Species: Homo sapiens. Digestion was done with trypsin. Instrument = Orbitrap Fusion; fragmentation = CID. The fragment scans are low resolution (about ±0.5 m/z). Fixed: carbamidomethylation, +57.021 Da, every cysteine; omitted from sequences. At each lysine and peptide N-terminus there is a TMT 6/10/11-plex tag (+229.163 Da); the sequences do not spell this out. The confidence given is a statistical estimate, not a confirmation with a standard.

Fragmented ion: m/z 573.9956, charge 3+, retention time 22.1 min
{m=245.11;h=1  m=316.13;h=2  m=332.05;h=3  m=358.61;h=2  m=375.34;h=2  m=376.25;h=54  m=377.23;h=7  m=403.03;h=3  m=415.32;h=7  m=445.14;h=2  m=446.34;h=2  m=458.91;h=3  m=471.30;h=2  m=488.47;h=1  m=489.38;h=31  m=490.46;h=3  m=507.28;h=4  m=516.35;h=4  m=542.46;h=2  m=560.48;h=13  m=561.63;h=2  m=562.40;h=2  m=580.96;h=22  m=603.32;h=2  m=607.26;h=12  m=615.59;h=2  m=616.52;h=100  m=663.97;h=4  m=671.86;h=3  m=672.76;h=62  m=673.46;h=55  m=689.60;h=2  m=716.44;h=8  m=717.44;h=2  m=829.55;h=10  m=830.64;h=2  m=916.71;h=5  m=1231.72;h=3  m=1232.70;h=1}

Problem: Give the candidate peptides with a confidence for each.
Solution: QNMILSDEAIK, confident

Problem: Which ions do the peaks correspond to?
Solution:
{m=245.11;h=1 [?]  m=316.13;h=2 [?]  m=332.05;h=3 [?]  m=358.61;h=2 [?]  m=375.34;h=2 [?]  m=376.25;h=54 [y1]  m=377.23;h=7 [y1 13C]  m=403.03;h=3 [y5^2]  m=415.32;h=7 [b5^2]  m=445.14;h=2 [?]  m=446.34;h=2 [y6^2]  m=458.91;h=3 [b6^2]  m=471.30;h=2 [?]  m=488.47;h=1 [?]  m=489.38;h=31 [y2]  m=490.46;h=3 [y2 13C]  m=507.28;h=4 [b7-18^2]  m=516.35;h=4 [b7^2]  m=542.46;h=2 [?]  m=560.48;h=13 [y3]  m=561.63;h=2 [y3 13C]  m=562.40;h=2 [?]  m=580.96;h=22 [b8^2]  m=603.32;h=2 [?]  m=607.26;h=12 [b9-18^2]  m=615.59;h=2 [?]  m=616.52;h=100 [b9^2]  m=663.97;h=4 [b10-18^2]  m=671.86;h=3 [?]  m=672.76;h=62 [b10^2]  m=673.46;h=55 [?]  m=689.60;h=2 [?]  m=716.44;h=8 [b4]  m=717.44;h=2 [b4 13C]  m=829.55;h=10 [b5]  m=830.64;h=2 [b5 13C]  m=916.71;h=5 [b6]  m=1231.72;h=3 [b9]  m=1232.70;h=1 [b9 13C]}

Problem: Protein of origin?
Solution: Transport and Golgi organization protein 1 homolog (MIA3, Q5JRA6), residues 1254 to 1264.

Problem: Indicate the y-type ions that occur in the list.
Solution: y1, y2, y3, y5 and y6.